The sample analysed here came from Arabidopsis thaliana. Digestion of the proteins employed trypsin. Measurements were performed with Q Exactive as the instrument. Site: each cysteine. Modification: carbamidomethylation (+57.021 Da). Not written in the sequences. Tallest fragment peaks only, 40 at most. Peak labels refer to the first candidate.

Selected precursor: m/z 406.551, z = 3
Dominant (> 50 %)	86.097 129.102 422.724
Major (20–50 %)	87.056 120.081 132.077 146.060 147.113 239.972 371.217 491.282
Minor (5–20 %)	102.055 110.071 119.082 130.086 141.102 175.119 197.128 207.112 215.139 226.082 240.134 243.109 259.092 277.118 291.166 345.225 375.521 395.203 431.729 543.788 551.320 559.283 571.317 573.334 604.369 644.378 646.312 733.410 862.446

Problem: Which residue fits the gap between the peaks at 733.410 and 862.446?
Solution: The match is glutamate (E): gap 129.036, residue mass 129.043.

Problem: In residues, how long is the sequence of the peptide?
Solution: Its length is 10 residues.

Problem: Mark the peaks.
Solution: 147.11 y1 +K; 491.28 y4 +SKE; 604.37 y5 +I; 733.41 y6 +E; 862.45 y7 +E; 431.73 y7++; 243.11 b2 +NQ; 129.10 y1-H2O; 130.09 y1-NH3; 422.72 y7-H2O++; 543.79 y9-NH3++; 226.08 b2-NH3; 87.06 a1; 259.09 int. EE; 86.10 Imm-L/I; 102.06 Imm-E

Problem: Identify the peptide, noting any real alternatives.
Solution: NQIEEISKEK
Confidence: confident, 99%

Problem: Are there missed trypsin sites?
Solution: 1, on the C-terminal side of K8.